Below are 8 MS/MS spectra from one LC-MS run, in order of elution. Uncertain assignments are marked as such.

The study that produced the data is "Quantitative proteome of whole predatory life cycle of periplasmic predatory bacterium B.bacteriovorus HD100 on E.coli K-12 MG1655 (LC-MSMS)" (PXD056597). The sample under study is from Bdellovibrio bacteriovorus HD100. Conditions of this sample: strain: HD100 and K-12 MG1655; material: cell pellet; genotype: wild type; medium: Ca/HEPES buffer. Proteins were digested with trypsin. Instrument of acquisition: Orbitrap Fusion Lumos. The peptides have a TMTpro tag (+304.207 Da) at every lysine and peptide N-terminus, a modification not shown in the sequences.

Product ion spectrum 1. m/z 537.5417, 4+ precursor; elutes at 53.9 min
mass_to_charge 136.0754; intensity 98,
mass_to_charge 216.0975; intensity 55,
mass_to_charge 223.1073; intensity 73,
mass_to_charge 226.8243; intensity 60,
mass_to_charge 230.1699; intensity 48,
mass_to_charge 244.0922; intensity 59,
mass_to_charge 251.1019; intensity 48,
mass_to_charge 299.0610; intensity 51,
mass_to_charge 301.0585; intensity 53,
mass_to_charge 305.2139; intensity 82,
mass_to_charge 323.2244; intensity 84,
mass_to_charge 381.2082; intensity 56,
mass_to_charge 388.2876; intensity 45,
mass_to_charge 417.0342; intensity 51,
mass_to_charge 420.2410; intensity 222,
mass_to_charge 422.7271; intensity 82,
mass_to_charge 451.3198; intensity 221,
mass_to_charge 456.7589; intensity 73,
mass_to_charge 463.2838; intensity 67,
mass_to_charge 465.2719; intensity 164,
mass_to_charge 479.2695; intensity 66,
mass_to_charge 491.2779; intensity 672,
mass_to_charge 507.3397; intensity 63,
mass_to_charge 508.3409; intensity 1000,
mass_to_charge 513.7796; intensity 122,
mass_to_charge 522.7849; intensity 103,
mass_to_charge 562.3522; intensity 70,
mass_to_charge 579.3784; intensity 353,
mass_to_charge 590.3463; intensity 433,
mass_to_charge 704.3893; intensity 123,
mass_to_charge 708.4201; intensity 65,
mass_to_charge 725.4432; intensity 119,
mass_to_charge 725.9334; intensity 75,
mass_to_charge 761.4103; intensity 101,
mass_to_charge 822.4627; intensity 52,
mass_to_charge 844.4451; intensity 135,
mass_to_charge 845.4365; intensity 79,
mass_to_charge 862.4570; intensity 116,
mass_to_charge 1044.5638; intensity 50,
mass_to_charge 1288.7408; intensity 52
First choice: unassigned

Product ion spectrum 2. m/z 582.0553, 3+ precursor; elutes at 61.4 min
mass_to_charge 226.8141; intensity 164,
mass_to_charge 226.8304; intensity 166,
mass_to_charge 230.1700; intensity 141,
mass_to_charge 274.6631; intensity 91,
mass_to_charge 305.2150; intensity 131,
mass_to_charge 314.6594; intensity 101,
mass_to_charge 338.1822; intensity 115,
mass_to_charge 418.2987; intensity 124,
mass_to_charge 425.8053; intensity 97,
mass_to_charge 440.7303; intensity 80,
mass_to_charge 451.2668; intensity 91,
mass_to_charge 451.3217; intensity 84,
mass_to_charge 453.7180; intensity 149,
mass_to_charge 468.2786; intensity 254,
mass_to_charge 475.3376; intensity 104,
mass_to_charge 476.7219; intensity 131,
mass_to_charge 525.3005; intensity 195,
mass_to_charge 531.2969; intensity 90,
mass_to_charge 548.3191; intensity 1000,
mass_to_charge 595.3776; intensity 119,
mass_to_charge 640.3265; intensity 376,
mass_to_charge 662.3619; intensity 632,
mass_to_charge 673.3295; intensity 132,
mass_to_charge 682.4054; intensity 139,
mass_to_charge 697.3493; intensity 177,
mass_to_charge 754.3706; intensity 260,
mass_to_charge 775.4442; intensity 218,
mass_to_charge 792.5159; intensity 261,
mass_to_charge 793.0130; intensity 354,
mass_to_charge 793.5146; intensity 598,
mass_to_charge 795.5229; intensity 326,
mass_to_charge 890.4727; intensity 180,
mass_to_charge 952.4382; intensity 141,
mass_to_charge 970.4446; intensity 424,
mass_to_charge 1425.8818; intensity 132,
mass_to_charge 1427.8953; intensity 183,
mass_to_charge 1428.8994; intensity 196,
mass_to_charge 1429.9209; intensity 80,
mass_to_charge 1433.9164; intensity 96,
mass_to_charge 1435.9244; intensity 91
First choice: LKVLSSGK
Match confidence: 90%
Explained intensity: 9% | Backbone bonds with an ion: 6 of 7 | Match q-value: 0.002 | From protein: Large ribosomal subunit protein bL35 (rpmI, Q6MMK4)
Labelled peaks:
mass_to_charge 226.8141; intensity 164; label ?,
mass_to_charge 226.8304; intensity 166; label ?,
mass_to_charge 230.1700; intensity 141; label ?,
mass_to_charge 274.6631; intensity 91; label ?,
mass_to_charge 305.2150; intensity 131; label intact tag,
mass_to_charge 314.6594; intensity 101; label ?,
mass_to_charge 338.1822; intensity 115; label ?,
mass_to_charge 418.2987; intensity 124; label b1,
mass_to_charge 425.8053; intensity 97; label b2++,
mass_to_charge 440.7303; intensity 80; label ?,
mass_to_charge 451.2668; intensity 91; label ?,
mass_to_charge 451.3217; intensity 84; label y1,
mass_to_charge 453.7180; intensity 149; label ?,
mass_to_charge 468.2786; intensity 254; label ?,
mass_to_charge 475.3376; intensity 104; label b3++,
mass_to_charge 476.7219; intensity 131; label ?,
mass_to_charge 525.3005; intensity 195; label ?,
mass_to_charge 531.2969; intensity 90; label ?,
mass_to_charge 548.3191; intensity 1000; label ?,
mass_to_charge 595.3776; intensity 119; label y3,
mass_to_charge 640.3265; intensity 376; label ?,
mass_to_charge 662.3619; intensity 632; label ?,
mass_to_charge 673.3295; intensity 132; label ?,
mass_to_charge 682.4054; intensity 139; label y4,
mass_to_charge 697.3493; intensity 177; label ?,
mass_to_charge 754.3706; intensity 260; label ?,
mass_to_charge 775.4442; intensity 218; label ?,
mass_to_charge 792.5159; intensity 261; label ?,
mass_to_charge 793.0130; intensity 354; label ?,
mass_to_charge 793.5146; intensity 598; label ?,
mass_to_charge 795.5229; intensity 326; label ?,
mass_to_charge 890.4727; intensity 180; label ?,
mass_to_charge 952.4382; intensity 141; label ?,
mass_to_charge 970.4446; intensity 424; label ?,
mass_to_charge 1425.8818; intensity 132; label ?,
mass_to_charge 1427.8953; intensity 183; label ?,
mass_to_charge 1428.8994; intensity 196; label ?,
mass_to_charge 1429.9209; intensity 80; label ?,
mass_to_charge 1433.9164; intensity 96; label ?,
mass_to_charge 1435.9244; intensity 91; label ?
Further peaks fit a co-eluting peptide: YGDGGTDINPLYR/3 at m/z 582.30, with 338.1822 is y2 | 451.2668 is y3 | 525.3005 is b2 | 548.3191 is y4 | 640.3265 is b3 | 662.3619 is y5 | 697.3493 is b4 | 754.3706 is b5 | 775.4442 is y6 | 890.4727 is y7 | 970.4446 is b7

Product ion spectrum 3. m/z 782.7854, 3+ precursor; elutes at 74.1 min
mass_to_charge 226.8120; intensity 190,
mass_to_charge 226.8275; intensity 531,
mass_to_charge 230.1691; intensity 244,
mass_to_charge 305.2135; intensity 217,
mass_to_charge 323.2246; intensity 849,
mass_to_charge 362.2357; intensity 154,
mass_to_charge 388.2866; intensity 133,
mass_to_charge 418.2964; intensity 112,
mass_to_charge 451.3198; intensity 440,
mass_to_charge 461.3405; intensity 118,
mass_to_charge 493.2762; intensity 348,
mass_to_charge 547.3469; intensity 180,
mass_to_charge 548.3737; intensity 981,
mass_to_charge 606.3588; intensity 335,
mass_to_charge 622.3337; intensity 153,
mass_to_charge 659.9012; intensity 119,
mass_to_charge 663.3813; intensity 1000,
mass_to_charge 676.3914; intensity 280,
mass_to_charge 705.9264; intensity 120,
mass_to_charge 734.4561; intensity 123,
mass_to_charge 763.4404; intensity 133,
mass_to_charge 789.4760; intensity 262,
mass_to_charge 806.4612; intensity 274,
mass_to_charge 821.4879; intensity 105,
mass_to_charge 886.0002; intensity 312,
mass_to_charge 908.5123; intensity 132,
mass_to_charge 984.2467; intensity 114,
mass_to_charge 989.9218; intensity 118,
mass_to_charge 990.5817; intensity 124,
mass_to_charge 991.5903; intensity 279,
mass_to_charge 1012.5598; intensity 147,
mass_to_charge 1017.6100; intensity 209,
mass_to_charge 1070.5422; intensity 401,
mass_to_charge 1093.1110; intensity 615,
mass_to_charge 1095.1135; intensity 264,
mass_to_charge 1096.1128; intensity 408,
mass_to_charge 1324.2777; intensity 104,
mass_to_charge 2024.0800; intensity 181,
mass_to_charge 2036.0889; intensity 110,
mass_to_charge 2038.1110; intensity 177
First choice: none found

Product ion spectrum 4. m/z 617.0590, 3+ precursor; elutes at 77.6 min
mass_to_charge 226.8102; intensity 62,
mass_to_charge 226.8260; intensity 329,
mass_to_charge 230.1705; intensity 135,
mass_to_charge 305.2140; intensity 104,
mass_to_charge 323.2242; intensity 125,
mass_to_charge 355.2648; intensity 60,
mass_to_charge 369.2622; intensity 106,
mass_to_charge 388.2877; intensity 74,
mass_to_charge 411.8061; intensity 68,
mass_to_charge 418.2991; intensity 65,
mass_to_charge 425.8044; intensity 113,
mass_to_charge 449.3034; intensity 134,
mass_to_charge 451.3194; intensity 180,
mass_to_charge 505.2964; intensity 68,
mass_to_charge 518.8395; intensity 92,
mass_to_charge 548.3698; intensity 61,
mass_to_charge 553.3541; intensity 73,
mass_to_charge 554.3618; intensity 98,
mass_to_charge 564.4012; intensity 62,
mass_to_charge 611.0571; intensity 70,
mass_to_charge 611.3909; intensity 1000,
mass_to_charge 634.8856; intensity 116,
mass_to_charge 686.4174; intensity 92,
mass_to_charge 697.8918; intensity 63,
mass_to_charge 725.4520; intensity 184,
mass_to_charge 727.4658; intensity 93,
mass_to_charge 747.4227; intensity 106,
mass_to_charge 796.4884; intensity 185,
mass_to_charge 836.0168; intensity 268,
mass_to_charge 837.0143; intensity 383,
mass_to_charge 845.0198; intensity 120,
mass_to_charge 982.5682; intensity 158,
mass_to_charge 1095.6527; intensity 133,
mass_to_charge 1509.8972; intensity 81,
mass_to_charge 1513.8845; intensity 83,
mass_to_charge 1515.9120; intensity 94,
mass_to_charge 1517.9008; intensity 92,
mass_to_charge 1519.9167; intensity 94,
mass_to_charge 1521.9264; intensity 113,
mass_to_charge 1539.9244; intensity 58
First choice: unidentified

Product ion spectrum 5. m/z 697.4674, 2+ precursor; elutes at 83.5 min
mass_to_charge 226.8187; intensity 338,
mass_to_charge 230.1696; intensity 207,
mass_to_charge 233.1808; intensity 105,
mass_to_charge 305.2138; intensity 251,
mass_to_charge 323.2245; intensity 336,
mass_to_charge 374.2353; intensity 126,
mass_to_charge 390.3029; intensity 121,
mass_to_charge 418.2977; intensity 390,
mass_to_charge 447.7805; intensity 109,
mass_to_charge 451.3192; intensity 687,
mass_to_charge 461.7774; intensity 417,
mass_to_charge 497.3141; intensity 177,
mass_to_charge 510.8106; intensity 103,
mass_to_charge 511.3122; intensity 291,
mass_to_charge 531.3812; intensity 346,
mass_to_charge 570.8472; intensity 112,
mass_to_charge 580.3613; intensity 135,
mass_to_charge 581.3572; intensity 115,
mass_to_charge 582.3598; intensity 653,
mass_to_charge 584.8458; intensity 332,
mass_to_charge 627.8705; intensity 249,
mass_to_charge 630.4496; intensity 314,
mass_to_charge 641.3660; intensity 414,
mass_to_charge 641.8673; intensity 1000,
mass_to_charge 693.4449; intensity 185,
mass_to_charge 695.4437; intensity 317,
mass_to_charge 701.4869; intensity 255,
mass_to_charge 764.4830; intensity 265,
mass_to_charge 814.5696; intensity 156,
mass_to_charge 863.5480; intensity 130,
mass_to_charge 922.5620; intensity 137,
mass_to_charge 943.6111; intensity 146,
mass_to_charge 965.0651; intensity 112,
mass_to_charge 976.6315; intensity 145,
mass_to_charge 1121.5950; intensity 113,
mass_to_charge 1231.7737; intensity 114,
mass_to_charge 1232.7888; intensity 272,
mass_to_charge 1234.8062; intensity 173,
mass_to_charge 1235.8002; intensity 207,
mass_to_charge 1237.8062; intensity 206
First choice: LLVALEK
Match confidence: 95%
Explained intensity: 36% | Backbone bonds with an ion: 6 of 6 | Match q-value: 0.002 | From protein: YicC family protein (Bd1567, Q6MMQ8)
Labelled peaks:
mass_to_charge 226.8187; intensity 338; label ?,
mass_to_charge 230.1696; intensity 207; label ?,
mass_to_charge 233.1808; intensity 105; label ?,
mass_to_charge 305.2138; intensity 251; label intact tag,
mass_to_charge 323.2245; intensity 336; label ?,
mass_to_charge 374.2353; intensity 126; label y4-NH3++,
mass_to_charge 390.3029; intensity 121; label a1,
mass_to_charge 418.2977; intensity 390; label b1,
mass_to_charge 447.7805; intensity 109; label ?,
mass_to_charge 451.3192; intensity 687; label y1,
mass_to_charge 461.7774; intensity 417; label ?,
mass_to_charge 497.3141; intensity 177; label ?,
mass_to_charge 510.8106; intensity 103; label ?,
mass_to_charge 511.3122; intensity 291; label ?,
mass_to_charge 531.3812; intensity 346; label b2,
mass_to_charge 570.8472; intensity 112; label ?,
mass_to_charge 580.3613; intensity 135; label y2,
mass_to_charge 581.3572; intensity 115; label ?,
mass_to_charge 582.3598; intensity 653; label ?,
mass_to_charge 584.8458; intensity 332; label ?,
mass_to_charge 627.8705; intensity 249; label ?,
mass_to_charge 630.4496; intensity 314; label b3,
mass_to_charge 641.3660; intensity 414; label ?,
mass_to_charge 641.8673; intensity 1000; label ?,
mass_to_charge 693.4449; intensity 185; label y3,
mass_to_charge 695.4437; intensity 317; label ?,
mass_to_charge 701.4869; intensity 255; label b4,
mass_to_charge 764.4830; intensity 265; label y4,
mass_to_charge 814.5696; intensity 156; label b5,
mass_to_charge 863.5480; intensity 130; label y5,
mass_to_charge 922.5620; intensity 137; label ?,
mass_to_charge 943.6111; intensity 146; label b6,
mass_to_charge 965.0651; intensity 112; label ?,
mass_to_charge 976.6315; intensity 145; label y6,
mass_to_charge 1121.5950; intensity 113; label ?,
mass_to_charge 1231.7737; intensity 114; label ?,
mass_to_charge 1232.7888; intensity 272; label ?,
mass_to_charge 1234.8062; intensity 173; label ?,
mass_to_charge 1235.8002; intensity 207; label ?,
mass_to_charge 1237.8062; intensity 206; label ?

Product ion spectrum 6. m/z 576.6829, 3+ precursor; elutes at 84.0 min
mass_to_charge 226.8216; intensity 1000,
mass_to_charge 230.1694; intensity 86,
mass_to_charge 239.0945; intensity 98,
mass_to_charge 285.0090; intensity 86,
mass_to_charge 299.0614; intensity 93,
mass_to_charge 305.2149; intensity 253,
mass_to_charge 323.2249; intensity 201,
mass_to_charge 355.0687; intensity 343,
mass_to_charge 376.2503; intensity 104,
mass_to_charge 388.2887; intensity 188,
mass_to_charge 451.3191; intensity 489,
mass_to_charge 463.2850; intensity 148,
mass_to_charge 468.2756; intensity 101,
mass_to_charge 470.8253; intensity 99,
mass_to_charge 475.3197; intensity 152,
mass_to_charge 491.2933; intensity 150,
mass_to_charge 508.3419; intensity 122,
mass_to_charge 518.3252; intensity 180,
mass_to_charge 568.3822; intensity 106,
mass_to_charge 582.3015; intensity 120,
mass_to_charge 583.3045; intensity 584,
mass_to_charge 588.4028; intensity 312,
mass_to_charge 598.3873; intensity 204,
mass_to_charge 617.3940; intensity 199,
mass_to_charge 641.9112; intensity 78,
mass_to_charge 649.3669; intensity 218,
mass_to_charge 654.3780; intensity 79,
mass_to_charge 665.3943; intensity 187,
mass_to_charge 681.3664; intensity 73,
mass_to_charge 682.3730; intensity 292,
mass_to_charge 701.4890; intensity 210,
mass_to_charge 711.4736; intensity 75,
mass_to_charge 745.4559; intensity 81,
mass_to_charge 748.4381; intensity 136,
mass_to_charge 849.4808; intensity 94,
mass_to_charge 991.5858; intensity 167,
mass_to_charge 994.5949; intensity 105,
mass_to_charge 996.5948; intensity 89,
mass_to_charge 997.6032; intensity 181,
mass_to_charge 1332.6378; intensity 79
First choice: VNMVTPALFK
Match confidence: 95%
Explained intensity: 22% | Backbone bonds with an ion: 7 of 9 | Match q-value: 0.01 | From protein: Endonuclease III (nth, Q6MQ89)
Labelled peaks:
mass_to_charge 226.8216; intensity 1000; label ?,
mass_to_charge 230.1694; intensity 86; label ?,
mass_to_charge 239.0945; intensity 98; label ?,
mass_to_charge 285.0090; intensity 86; label ?,
mass_to_charge 299.0614; intensity 93; label ?,
mass_to_charge 305.2149; intensity 253; label intact tag,
mass_to_charge 323.2249; intensity 201; label ?,
mass_to_charge 355.0687; intensity 343; label ?,
mass_to_charge 376.2503; intensity 104; label ?,
mass_to_charge 388.2887; intensity 188; label ?,
mass_to_charge 451.3191; intensity 489; label y1,
mass_to_charge 463.2850; intensity 148; label ?,
mass_to_charge 468.2756; intensity 101; label ?,
mass_to_charge 470.8253; intensity 99; label ?,
mass_to_charge 475.3197; intensity 152; label ?,
mass_to_charge 491.2933; intensity 150; label ?,
mass_to_charge 508.3419; intensity 122; label ?,
mass_to_charge 518.3252; intensity 180; label b2,
mass_to_charge 568.3822; intensity 106; label ?,
mass_to_charge 582.3015; intensity 120; label ?,
mass_to_charge 583.3045; intensity 584; label ?,
mass_to_charge 588.4028; intensity 312; label ?,
mass_to_charge 598.3873; intensity 204; label y2,
mass_to_charge 617.3940; intensity 199; label ?,
mass_to_charge 641.9112; intensity 78; label ?,
mass_to_charge 649.3669; intensity 218; label b3,
mass_to_charge 654.3780; intensity 79; label ?,
mass_to_charge 665.3943; intensity 187; label ?,
mass_to_charge 681.3664; intensity 73; label ?,
mass_to_charge 682.3730; intensity 292; label ?,
mass_to_charge 701.4890; intensity 210; label ?,
mass_to_charge 711.4736; intensity 75; label y3,
mass_to_charge 745.4559; intensity 81; label ?,
mass_to_charge 748.4381; intensity 136; label b4,
mass_to_charge 849.4808; intensity 94; label b5,
mass_to_charge 991.5858; intensity 167; label ?,
mass_to_charge 994.5949; intensity 105; label ?,
mass_to_charge 996.5948; intensity 89; label ?,
mass_to_charge 997.6032; intensity 181; label ?,
mass_to_charge 1332.6378; intensity 79; label ?

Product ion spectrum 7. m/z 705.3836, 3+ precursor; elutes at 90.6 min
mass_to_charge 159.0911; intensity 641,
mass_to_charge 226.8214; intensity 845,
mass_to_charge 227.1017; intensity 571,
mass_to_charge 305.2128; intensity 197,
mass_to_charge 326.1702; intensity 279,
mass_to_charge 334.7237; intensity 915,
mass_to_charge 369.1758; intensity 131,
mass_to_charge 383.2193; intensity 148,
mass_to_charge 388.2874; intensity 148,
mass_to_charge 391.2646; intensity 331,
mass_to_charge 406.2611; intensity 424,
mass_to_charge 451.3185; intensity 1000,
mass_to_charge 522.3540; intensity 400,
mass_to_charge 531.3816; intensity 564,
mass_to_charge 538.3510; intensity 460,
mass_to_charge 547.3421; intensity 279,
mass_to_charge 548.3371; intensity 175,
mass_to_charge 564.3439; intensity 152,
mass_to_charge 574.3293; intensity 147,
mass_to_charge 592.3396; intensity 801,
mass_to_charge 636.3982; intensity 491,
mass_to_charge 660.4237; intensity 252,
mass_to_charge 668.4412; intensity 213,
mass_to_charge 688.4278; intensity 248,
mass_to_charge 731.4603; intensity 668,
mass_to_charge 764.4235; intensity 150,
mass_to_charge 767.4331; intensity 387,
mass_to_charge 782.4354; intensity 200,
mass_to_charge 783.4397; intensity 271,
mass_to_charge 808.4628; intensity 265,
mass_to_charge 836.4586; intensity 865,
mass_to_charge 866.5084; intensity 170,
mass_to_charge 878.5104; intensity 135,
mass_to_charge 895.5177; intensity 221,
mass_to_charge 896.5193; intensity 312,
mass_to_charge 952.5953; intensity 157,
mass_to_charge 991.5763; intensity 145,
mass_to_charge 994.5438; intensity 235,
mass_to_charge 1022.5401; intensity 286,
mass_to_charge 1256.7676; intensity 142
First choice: TWPFWPEVMNAK
Match confidence: 99%
Explained intensity: 47% | Backbone bonds with an ion: 9 of 11 | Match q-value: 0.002 | From protein: Zinc/iron-chelating domain-containing protein (Bd0554, Q6MQC1)
Labelled peaks:
mass_to_charge 159.0911; intensity 641; label imm(W),
mass_to_charge 226.8214; intensity 845; label ?,
mass_to_charge 227.1017; intensity 571; label ?,
mass_to_charge 305.2128; intensity 197; label intact tag,
mass_to_charge 326.1702; intensity 279; label internal PEV,
mass_to_charge 334.7237; intensity 915; label ?,
mass_to_charge 369.1758; intensity 131; label ?,
mass_to_charge 383.2193; intensity 148; label ?,
mass_to_charge 388.2874; intensity 148; label ?,
mass_to_charge 391.2646; intensity 331; label ?,
mass_to_charge 406.2611; intensity 424; label b1,
mass_to_charge 451.3185; intensity 1000; label y1,
mass_to_charge 522.3540; intensity 400; label y2,
mass_to_charge 531.3816; intensity 564; label ?,
mass_to_charge 538.3510; intensity 460; label ?,
mass_to_charge 547.3421; intensity 279; label ?,
mass_to_charge 548.3371; intensity 175; label ?,
mass_to_charge 564.3439; intensity 152; label a2,
mass_to_charge 574.3293; intensity 147; label b2-H2O,
mass_to_charge 592.3396; intensity 801; label b2,
mass_to_charge 636.3982; intensity 491; label y3,
mass_to_charge 660.4237; intensity 252; label ?,
mass_to_charge 668.4412; intensity 213; label ?,
mass_to_charge 688.4278; intensity 248; label ?,
mass_to_charge 731.4603; intensity 668; label ?,
mass_to_charge 764.4235; intensity 150; label ?,
mass_to_charge 767.4331; intensity 387; label y4,
mass_to_charge 782.4354; intensity 200; label ?,
mass_to_charge 783.4397; intensity 271; label ?,
mass_to_charge 808.4628; intensity 265; label a4,
mass_to_charge 836.4586; intensity 865; label b4,
mass_to_charge 866.5084; intensity 170; label y5,
mass_to_charge 878.5104; intensity 135; label ?,
mass_to_charge 895.5177; intensity 221; label ?,
mass_to_charge 896.5193; intensity 312; label ?,
mass_to_charge 952.5953; intensity 157; label ?,
mass_to_charge 991.5763; intensity 145; label ?,
mass_to_charge 994.5438; intensity 235; label a5,
mass_to_charge 1022.5401; intensity 286; label b5,
mass_to_charge 1256.7676; intensity 142; label ?

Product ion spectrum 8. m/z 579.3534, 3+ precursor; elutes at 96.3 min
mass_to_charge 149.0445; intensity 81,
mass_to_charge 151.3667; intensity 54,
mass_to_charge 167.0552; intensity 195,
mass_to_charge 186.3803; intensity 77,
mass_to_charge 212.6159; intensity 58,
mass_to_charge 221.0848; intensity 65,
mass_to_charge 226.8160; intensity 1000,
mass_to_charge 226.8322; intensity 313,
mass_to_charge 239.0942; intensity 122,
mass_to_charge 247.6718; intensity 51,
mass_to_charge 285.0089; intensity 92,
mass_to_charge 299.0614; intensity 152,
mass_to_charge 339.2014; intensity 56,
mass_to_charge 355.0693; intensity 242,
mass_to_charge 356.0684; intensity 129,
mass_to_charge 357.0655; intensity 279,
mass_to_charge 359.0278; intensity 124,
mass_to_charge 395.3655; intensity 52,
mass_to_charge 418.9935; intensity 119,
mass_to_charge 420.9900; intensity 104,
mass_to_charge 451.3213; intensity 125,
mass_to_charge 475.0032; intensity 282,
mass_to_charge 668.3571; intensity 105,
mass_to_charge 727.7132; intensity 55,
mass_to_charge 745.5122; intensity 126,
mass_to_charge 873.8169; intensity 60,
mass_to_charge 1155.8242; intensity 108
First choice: unknown